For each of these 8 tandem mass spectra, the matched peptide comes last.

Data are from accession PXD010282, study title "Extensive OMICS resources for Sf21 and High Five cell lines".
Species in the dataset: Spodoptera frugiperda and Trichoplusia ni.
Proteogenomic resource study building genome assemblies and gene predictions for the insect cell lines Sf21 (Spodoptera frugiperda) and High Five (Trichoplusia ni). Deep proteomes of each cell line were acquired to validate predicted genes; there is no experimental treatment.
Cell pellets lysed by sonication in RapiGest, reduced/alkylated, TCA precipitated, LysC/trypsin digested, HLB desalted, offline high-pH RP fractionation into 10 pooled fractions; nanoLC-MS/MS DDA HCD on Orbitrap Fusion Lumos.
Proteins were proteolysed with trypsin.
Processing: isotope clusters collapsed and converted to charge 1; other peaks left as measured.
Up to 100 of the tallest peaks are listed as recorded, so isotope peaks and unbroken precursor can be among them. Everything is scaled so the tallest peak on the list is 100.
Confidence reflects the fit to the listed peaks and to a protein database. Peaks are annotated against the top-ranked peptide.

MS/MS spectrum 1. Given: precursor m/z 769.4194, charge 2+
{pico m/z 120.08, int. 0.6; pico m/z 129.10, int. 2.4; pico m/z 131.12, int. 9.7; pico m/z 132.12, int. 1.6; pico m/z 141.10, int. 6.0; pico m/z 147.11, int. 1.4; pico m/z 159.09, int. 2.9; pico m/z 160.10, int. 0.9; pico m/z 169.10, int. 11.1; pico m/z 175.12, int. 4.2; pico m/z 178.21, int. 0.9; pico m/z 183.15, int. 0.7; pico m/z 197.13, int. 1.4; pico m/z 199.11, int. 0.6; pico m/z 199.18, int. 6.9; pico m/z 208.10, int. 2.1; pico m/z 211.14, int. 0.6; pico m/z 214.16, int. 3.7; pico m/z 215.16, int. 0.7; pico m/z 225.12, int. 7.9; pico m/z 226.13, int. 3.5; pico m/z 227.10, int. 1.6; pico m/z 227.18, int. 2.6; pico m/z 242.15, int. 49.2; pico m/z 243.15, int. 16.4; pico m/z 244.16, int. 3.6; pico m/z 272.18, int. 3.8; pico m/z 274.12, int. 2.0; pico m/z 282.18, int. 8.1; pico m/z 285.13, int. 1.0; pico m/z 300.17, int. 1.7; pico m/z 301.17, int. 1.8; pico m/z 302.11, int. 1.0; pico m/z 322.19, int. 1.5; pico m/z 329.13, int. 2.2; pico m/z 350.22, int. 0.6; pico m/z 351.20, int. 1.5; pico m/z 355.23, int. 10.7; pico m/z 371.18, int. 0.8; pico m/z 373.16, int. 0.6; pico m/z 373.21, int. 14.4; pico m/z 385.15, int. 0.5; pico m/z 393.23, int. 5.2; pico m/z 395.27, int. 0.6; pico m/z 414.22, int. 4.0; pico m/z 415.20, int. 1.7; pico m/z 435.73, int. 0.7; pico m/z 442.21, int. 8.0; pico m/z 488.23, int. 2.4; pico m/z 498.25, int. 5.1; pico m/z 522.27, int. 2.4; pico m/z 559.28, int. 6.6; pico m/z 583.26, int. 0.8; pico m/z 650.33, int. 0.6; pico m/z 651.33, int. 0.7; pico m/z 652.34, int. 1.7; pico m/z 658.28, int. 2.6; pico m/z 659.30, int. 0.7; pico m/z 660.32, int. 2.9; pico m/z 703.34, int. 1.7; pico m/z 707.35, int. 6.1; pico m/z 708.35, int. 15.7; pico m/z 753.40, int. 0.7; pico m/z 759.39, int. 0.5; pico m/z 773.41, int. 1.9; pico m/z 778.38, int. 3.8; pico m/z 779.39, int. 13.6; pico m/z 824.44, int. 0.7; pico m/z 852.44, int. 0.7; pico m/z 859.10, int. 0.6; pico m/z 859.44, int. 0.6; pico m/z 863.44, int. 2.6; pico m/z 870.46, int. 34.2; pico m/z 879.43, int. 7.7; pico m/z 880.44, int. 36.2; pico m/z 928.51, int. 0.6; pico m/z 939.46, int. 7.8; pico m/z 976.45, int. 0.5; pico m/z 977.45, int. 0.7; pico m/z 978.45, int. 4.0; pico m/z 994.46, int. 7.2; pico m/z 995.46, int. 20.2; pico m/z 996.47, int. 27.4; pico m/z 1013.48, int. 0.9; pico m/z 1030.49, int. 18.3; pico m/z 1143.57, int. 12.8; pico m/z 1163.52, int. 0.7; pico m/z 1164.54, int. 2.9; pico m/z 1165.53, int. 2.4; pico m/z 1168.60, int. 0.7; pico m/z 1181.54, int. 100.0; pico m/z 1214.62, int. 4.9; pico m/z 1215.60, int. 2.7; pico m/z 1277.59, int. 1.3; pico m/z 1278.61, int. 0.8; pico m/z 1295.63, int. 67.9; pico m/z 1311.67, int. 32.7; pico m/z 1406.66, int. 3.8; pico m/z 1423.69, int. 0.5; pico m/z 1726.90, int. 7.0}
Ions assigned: y1 at 147.11 | y3 at 373.21 | y4 at 488.23 | y6 at 660.32 | y7 at 773.41 | y8 at 870.46 | y8(2+) at 435.73 | y9 at 1030.49 | y10 at 1143.57 | y11 at 1214.62 | y12 at 1311.67 | b2 at 227.18 | b4 at 395.27 | y1-18 at 129.10 | y8-18 at 852.44 | a2 at 199.18 | internal LPA at 282.18 | internal LC(cam)P at 371.18 | internal PALC(cam) at 442.21 | internal PLTAD at 498.25
Top hit: ILPALC(cam)PLTADPEK, secure, 99%
Cleavages seen: 10 of 13 | Order not fixed by the main ion series: T9-A10, P12-E13

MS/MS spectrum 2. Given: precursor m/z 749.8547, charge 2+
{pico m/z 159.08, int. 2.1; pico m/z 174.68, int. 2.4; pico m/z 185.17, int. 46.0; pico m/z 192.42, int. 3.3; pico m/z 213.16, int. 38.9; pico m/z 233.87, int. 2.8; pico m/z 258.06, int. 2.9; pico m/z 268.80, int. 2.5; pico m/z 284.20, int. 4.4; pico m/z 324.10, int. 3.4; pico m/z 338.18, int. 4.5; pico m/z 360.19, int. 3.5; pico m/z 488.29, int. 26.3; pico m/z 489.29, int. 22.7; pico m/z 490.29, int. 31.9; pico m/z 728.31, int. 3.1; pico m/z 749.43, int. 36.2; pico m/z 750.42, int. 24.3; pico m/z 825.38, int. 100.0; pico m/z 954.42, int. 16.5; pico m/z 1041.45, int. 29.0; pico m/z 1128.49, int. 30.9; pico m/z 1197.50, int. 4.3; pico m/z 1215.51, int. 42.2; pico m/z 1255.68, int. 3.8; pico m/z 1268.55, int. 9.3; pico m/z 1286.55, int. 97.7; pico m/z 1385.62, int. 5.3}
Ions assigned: y2 at 338.18 | y7 at 825.38 | y8 at 954.42 | y9 at 1041.45 | y10 at 1128.49 | y11 at 1215.51 | y12 at 1286.55 | y13 at 1385.62 | b2 at 213.16 | b3 at 284.20 | y11-18 at 1197.50 | y12-18 at 1268.55 | a2 at 185.17 | internal AS at 159.08
Top hit: IVASSSEPSSSEYR, secure, 99%
Cleavages seen: 8 of 13 | Order not fixed by the main ion series: P8-E12, Y13-R14

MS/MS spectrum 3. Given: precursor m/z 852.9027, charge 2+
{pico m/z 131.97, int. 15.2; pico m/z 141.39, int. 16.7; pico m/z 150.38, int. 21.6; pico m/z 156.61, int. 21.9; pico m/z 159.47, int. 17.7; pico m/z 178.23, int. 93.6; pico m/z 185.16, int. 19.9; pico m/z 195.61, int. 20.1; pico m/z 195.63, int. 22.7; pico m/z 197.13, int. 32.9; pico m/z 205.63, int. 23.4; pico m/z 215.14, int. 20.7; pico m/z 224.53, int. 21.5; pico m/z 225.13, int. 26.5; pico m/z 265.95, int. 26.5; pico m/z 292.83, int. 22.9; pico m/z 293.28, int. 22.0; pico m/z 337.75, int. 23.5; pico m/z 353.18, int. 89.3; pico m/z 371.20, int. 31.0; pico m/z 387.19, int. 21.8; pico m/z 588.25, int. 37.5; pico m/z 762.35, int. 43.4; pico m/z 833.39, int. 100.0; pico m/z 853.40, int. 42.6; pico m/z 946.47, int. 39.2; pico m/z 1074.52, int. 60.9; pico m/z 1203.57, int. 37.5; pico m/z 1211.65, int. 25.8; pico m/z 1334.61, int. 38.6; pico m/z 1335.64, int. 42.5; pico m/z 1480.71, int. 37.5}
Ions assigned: y6 at 762.35 | y7 at 833.39 | y8 at 946.47 | y9 at 1074.52 | y10 at 1203.57 | y11 at 1334.61 | b3 at 371.20 | y3-18 at 387.19 | b2-18 at 225.13 | b3-18 at 353.18 | a2 at 215.14
Top hit: ELQMEQLADELEEK, probable, 90%
Cleavages seen: 6 of 13 | Order not fixed by the main ion series: E1-Q3, D9-K14

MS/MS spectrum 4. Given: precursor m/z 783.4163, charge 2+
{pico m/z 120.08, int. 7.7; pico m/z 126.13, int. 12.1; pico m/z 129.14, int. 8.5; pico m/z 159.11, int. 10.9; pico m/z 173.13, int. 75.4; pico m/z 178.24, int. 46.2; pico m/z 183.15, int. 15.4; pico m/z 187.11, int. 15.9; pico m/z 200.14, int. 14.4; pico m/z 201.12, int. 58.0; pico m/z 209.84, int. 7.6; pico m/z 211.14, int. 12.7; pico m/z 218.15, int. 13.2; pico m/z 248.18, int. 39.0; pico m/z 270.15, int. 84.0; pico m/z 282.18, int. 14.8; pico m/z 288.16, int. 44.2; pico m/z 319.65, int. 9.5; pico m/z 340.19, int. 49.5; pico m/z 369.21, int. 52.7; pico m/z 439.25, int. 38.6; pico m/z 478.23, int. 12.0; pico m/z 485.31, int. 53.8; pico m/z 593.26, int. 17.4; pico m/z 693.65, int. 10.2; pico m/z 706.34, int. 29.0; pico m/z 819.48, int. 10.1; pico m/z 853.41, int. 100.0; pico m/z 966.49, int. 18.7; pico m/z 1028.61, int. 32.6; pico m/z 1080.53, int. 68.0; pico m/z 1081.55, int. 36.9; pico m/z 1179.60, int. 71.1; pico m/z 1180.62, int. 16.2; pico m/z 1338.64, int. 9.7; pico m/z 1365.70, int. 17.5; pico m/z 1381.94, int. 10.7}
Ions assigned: y2 at 218.15 | y4 at 478.23 | y5 at 593.26 | y6 at 706.34 | y7 at 853.41 | y8 at 966.49 | y9 at 1080.53 | y10 at 1179.60 | y12 at 1365.70 | b2 at 201.12 | b3 at 288.16 | y2-18 at 200.14 | b3-18 at 270.15 | b4-18 at 369.21 | a2 at 173.13 | internal SV-28 at 159.11 | internal SV at 187.11 | immonium F at 120.08
Top hit: SLSVVNIFLDEMAK, secure, 99%
Cleavages seen: 10 of 13 | Order not fixed by the main ion series: S1-L2, E11-M12, A13-K14

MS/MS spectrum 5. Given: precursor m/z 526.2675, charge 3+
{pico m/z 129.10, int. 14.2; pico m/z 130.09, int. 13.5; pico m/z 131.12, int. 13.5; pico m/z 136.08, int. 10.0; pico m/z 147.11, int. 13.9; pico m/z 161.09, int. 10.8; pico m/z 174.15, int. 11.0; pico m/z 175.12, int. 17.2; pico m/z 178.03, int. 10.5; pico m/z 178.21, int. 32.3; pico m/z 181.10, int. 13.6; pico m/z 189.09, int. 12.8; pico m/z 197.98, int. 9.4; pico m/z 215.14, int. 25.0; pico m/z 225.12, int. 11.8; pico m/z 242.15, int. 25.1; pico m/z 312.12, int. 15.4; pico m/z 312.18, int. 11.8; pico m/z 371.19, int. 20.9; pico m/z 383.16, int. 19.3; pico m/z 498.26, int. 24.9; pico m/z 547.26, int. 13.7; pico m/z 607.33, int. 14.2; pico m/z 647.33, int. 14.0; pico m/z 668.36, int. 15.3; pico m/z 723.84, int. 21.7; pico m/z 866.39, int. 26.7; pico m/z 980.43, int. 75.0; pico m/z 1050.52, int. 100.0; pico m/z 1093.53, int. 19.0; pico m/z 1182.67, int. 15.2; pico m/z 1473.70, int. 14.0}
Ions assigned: y1 at 147.11 | y7 at 866.39 | y8 at 980.43 | y9 at 1093.53 | y9(2+) at 547.26 | b2 at 242.15 | b3 at 371.19 | y1-18 at 129.10 | y1-17 at 130.09 | y12-17(2+) at 723.84 | b2-17 at 225.12
Top hit: IQEILNSEDEMKK, secure, 99%
Cleavages seen: 6 of 12 | Order not fixed by the main ion series: I1-Q2, S7-K12

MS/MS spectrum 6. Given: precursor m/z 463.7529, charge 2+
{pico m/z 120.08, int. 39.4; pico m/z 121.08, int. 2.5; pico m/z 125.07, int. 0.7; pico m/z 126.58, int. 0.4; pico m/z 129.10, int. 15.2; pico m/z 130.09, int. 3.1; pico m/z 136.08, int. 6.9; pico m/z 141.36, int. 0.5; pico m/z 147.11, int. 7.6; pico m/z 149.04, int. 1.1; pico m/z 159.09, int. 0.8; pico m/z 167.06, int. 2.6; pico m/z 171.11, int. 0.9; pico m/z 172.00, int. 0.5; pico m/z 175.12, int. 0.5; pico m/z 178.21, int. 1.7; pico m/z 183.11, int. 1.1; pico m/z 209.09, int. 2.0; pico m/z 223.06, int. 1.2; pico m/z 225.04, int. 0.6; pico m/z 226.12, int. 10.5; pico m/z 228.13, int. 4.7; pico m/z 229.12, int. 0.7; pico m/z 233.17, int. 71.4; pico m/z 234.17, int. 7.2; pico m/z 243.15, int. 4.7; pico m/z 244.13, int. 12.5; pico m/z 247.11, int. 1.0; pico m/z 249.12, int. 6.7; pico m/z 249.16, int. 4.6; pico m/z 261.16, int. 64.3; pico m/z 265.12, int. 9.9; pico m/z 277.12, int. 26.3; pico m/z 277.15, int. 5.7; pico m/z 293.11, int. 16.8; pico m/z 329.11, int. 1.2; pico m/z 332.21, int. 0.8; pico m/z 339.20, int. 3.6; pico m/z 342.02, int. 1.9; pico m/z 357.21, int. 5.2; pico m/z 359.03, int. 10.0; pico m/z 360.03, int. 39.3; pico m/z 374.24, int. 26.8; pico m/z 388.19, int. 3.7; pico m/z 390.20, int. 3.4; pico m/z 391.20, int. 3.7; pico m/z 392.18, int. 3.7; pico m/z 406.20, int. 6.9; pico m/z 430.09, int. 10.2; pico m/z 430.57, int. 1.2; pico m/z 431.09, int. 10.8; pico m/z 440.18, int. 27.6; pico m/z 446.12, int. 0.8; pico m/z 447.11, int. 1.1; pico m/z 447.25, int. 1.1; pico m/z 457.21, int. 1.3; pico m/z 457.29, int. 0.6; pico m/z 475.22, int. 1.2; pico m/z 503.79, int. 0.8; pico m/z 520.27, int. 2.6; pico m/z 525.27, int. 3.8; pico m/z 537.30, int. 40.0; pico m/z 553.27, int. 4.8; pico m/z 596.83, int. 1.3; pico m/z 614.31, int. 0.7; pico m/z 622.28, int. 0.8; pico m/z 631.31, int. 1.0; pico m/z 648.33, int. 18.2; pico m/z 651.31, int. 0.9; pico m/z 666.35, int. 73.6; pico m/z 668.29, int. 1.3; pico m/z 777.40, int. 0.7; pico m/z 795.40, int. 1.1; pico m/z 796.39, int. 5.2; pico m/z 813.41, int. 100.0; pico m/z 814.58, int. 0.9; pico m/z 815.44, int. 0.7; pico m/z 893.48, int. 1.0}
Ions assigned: y1 at 147.11 | y3 at 374.24 | y4 at 537.30 | y6 at 813.41 | b2 at 261.16 | b3 at 390.20 | b4 at 553.27 | b5 at 666.35 | y1-18 at 129.10 | y1-17 at 130.09 | y2-18 at 243.15 | y2-17 at 244.13 | y3-17 at 357.21 | y6-18 at 795.40 | y6-17 at 796.39 | b5-18 at 648.33 | a2 at 233.17 | a4 at 525.27 | internal LN at 228.13 | internal FE-28 at 249.12 | internal YL-28 at 249.16 | internal EY-28 at 265.12 | internal FE at 277.12 | internal YL at 277.15 | internal EY at 293.11 | internal EYL-18 at 388.19 | internal YLN at 391.20 | internal EYL at 406.20 | internal FEY at 440.18 | immonium F at 120.08 | immonium Y at 136.08 | immonium F isotope at 121.08 | a2 isotope at 234.17
Top hit: IFEYLNK, secure, 99%
Cleavages seen: 6 of 6 | Order not fixed by the main ion series: none

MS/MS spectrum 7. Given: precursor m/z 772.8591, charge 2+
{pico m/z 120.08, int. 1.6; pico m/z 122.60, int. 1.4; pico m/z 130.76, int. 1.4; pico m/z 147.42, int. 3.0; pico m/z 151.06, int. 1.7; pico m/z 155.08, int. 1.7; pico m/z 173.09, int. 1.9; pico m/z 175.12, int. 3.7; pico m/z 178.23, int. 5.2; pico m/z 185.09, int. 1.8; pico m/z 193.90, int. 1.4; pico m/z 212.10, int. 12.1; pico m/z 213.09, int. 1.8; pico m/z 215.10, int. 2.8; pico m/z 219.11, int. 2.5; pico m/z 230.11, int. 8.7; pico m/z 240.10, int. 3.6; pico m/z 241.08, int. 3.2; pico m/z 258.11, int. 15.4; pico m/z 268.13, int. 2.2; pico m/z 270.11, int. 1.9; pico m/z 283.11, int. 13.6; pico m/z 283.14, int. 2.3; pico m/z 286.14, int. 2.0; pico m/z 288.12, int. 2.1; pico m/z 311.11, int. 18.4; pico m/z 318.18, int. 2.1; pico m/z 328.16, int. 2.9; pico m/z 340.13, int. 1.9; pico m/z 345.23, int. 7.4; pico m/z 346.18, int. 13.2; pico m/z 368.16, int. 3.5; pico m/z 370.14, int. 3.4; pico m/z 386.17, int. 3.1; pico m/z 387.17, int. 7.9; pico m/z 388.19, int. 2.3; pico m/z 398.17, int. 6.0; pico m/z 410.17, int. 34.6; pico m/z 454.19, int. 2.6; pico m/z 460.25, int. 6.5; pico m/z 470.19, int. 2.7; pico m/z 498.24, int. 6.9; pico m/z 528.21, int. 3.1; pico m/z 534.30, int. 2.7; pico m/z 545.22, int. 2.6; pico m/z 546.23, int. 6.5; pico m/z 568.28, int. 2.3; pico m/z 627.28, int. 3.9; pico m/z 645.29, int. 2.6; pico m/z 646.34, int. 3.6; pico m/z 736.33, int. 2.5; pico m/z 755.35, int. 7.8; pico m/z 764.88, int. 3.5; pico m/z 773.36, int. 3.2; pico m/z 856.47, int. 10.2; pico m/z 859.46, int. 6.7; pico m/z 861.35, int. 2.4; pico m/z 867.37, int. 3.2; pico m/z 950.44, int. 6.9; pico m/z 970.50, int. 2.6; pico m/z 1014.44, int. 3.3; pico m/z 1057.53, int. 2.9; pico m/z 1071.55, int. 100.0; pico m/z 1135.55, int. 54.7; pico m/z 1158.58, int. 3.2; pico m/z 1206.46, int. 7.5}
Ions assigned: y1 at 175.12 | y4 at 534.30 | y9 at 1135.55 | y9(2+) at 568.28 | b2 at 311.11 | b3 at 410.17 | y7-64 at 859.46 | y9-64 at 1071.55 | b3-64 at 346.18 | a2 at 283.11
Top hit: M(ox)YVPDEIM(ox)PVYR, probable, 85%; alternatively other, outside chance, 15%
Cleavages seen: 4 of 11 | Order not fixed by the main ion series: M1-Y2, P4-M8, P9-Y11

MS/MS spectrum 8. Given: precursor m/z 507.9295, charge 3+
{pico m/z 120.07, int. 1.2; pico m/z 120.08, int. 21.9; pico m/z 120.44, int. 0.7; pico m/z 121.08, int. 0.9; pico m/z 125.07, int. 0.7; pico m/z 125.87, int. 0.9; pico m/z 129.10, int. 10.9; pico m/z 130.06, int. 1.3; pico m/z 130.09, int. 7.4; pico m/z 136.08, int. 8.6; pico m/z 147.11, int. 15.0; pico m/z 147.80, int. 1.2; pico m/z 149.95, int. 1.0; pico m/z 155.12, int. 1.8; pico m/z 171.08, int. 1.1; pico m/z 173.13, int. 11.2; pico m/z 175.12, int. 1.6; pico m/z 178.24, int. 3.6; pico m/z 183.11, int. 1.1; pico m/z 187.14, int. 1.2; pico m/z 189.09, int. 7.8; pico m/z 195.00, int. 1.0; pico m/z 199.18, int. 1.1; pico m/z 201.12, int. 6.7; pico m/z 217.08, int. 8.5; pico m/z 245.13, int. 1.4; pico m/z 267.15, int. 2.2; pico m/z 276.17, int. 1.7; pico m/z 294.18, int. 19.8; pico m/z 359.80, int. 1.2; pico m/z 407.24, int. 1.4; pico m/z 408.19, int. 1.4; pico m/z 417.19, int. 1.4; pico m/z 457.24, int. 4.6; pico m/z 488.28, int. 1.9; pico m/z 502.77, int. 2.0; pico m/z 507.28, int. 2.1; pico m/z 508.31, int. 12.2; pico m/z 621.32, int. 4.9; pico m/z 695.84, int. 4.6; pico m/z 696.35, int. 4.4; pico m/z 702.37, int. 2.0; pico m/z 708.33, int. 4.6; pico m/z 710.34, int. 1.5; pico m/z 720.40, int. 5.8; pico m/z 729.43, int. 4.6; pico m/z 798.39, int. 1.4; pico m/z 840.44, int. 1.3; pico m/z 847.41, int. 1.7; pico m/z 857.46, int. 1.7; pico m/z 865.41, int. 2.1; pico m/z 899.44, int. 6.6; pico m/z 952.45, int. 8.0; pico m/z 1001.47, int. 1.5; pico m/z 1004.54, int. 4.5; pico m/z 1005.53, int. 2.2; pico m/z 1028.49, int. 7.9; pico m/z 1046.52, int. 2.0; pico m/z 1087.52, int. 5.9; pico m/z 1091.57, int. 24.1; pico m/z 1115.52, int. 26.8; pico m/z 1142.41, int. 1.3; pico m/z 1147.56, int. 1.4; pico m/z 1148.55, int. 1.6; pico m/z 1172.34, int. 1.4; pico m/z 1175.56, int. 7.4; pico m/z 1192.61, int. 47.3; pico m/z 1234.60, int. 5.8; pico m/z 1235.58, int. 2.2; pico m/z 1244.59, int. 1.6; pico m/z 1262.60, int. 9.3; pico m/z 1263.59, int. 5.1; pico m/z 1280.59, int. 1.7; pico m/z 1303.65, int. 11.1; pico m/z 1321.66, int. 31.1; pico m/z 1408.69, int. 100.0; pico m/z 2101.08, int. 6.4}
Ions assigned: y1 at 147.11 | y2 at 294.18 | y3 at 457.24 | y7 at 1004.54 | y7(2+) at 502.77 | y8 at 1091.57 | y9 at 1192.61 | y10 at 1321.66 | y11 at 1408.69 | b2 at 201.12 | y1-18 at 129.10 | y1-17 at 130.09 | y2-18 at 276.17 | y6-17 at 840.44 | y10-18 at 1303.65 | y11-18(2+) at 695.84 | b2-18 at 183.11 | a2 at 173.13 | internal TS-18 at 171.08 | internal TS at 189.09 | internal SE at 217.08 | internal PF at 245.13 | internal PFY at 408.19 | immonium F at 120.08 | immonium Y at 136.08 | immonium F isotope at 121.08 | y11-18(2+) isotope at 696.35
Top hit: LSETSFRPFYFK, secure, 99%
Cleavages seen: 8 of 11 | Order not fixed by the main ion series: F6-F9